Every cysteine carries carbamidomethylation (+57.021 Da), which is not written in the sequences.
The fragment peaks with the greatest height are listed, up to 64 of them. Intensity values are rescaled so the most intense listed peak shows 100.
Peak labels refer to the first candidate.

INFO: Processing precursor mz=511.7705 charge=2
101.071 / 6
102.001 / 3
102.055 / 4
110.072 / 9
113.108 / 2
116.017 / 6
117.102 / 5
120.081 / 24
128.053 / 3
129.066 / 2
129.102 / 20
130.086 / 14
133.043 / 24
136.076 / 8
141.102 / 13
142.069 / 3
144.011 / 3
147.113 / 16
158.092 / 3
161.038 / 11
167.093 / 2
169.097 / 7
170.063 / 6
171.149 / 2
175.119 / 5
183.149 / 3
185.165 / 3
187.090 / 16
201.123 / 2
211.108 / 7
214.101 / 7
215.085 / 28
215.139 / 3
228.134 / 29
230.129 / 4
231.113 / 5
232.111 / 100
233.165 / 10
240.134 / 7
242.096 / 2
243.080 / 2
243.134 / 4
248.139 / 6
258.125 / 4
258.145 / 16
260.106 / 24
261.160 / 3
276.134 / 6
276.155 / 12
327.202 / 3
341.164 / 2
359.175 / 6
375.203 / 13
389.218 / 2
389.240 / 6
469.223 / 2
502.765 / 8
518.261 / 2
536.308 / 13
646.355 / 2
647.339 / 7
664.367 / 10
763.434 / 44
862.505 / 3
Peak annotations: [(147.11, "y1"), (276.16, "y2"), (389.24, "y3"), (536.31, "y4"), (664.37, "y5"), (763.43, "y6"), (862.51, "y7"), (260.11, "b2"), (359.18, "b3"), (129.10, "y1-H2O"), (130.09, "y1-NH3"), (258.15, "y2-H2O"), (646.36, "y5-H2O"), (647.34, "y5-NH3"), (242.10, "b2-H2O"), (341.16, "b3-H2O"), (469.22, "b4-H2O"), (133.04, "a1"), (232.11, "a2"), (502.77, "p-H2O(2+)"), (215.14, "internal-IE-CO"), (228.13, "internal-VQ"), (233.17, "internal-FI-CO"), (243.13, "internal-IE"), (248.14, "internal-QF-CO"), (261.16, "internal-FI"), (276.13, "internal-QF"), (327.20, "internal-VVQ"), (375.20, "internal-VQF"), (389.22, "internal-QFI"), (518.26, "internal-QFIE"), (101.07, "immonium Q"), (102.06, "immonium E"), (120.08, "immonium F")]
Likeliest peptide: CVVQFIEK
Chance of being right: 50%
Other candidates: CVVQFLEK 50%
Observed mass: 1021.526 Da

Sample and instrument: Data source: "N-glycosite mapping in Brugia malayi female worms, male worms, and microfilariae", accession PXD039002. Source species: Brugia malayi. Worm lysis in SDS/DTT, FASP trypsin digestion, optional Fbs1-GYR N-glycopeptide enrichment, PNGase F deglycosylation in 18O water; nanoLC C18 (Aurora 25 cm) 180 min gradient, Q Exactive, top-10 stepped-energy HCD, technical triplicates. Proteolysis: trypsin. The measurements used Q Exactive as the mass spectrometer and HCD for fragmentation.